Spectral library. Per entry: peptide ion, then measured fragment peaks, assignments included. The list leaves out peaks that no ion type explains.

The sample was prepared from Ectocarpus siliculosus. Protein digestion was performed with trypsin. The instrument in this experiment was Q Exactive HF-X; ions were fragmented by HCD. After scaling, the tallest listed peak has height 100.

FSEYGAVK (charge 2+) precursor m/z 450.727
72.081 = 21.19 imm. V
84.045 = 5.25 imm. E-H2O
84.081 = 6.83 imm. K-NH3
102.055 = 6.09 imm. E
120.081 = 100.00 imm. F
129.103 = 15.67 y1-H2O
130.087 = 5.98 y1-NH3
136.076 = 7.79 imm. Y
147.113 = 13.49 y1
207.113 = 16.58 a2
217.096 = 2.66 b2-H2O
235.107 = 6.31 b2
246.182 = 7.27 y2
292.127 = 3.02 internal YGA
374.241 = 5.57 y4
537.304 = 8.60 y5
666.345 = 8.28 y6
753.376 = 10.75 y7
How sure: secure

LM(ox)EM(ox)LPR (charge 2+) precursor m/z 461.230
70.066 = 16.10 imm. P
84.045 = 7.98 imm. E-H2O
86.097 = 100.00 imm. L/I
102.056 = 6.20 imm. E
158.093 = 3.97 y1-NH3
175.119 = 19.97 y1
197.128 = 11.49 b2-CH4SO
261.126 = 5.25 b2
272.172 = 10.35 y2
372.689 = 10.99 y6-CH4SO++
385.258 = 4.75 y3
404.688 = 6.79 y6++
429.230 = 14.95 precursor-CH4SO++
468.294 = 5.14 y4-CH4SO
532.289 = 3.86 y4
597.335 = 19.24 y5-CH4SO
661.335 = 18.16 y5
744.370 = 4.83 y6-CH4SO
How sure: probable

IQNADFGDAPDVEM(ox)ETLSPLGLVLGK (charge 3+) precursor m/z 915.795
201.123 = 11.91 internal LS
204.134 = 38.67 y2
211.144 = 11.07 internal PL
213.087 = 22.46 internal PD
215.138 = 19.63 internal TL
225.124 = 9.89 b2-NH3
229.118 = 11.96 internal VE
242.150 = 37.26 b2
259.074 = 18.36 internal EM(ox)-H2O
268.165 = 12.81 internal PLG
277.086 = 25.88 internal EM(ox)
312.156 = 12.83 internal PDV
317.218 = 28.96 y3
356.194 = 13.06 b3
381.249 = 14.55 internal PLGL
398.766 = 11.76 y8++
416.285 = 25.46 y4
427.226 = 13.68 b4
441.197 = 15.42 internal PDVE
480.317 = 14.28 internal PLGLV
542.255 = 19.27 b5
586.389 = 20.43 y6
588.232 = 13.92 internal PDVEM(ox)
672.294 = 11.72 b6-NH3
689.314 = 15.05 b6
717.271 = 16.66 internal PDVEM(ox)E
796.528 = 91.36 y8
861.364 = 30.35 b8
883.562 = 100.00 y9
932.407 = 42.60 b9
996.658 = 35.62 y10
1097.695 = 30.44 y11
1144.494 = 9.58 b11
1145.492 = 10.46 b11 M+1
1226.720 = 13.71 y12
1243.576 = 13.81 b12
How sure: secure

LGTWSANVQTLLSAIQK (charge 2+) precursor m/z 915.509
129.103 = 16.13 y1-H2O
130.086 = 7.98 y1-NH3
147.113 = 20.74 y1
159.077 = 8.97 internal GT
159.092 = 100.00 imm. W
171.113 = 11.66 b2
228.135 = 8.26 internal VQ
242.152 = 9.54 internal IQ
244.166 = 8.40 a3
254.151 = 13.38 b3-H2O
257.161 = 20.47 y2-H2O
258.145 = 29.00 y2-NH3
260.140 = 12.76 internal TW-CO
272.161 = 29.93 b3
275.172 = 33.06 y2
288.137 = 12.62 internal TW
327.146 = 13.23 internal GTW-H2O
345.157 = 7.60 internal GTW
372.187 = 7.81 internal SANV
388.256 = 24.87 y3
430.244 = 16.38 a4
440.230 = 15.75 b4-H2O
458.240 = 7.34 b4
459.295 = 27.56 y4
527.258 = 13.78 b5-H2O
546.327 = 66.16 y5
598.301 = 15.87 b6-H2O
659.413 = 35.74 y6
713.320 = 11.07 b7-NH3
772.501 = 18.16 y7
811.415 = 9.95 b8-H2O
812.405 = 11.80 b8-NH3
829.423 = 13.46 b8
873.544 = 37.99 y8
984.576 = 22.68 y9-NH3
1001.604 = 68.65 y9
1100.673 = 35.57 y10
1214.715 = 55.13 y11
1285.752 = 40.87 y12
1372.782 = 54.74 y13
How sure: secure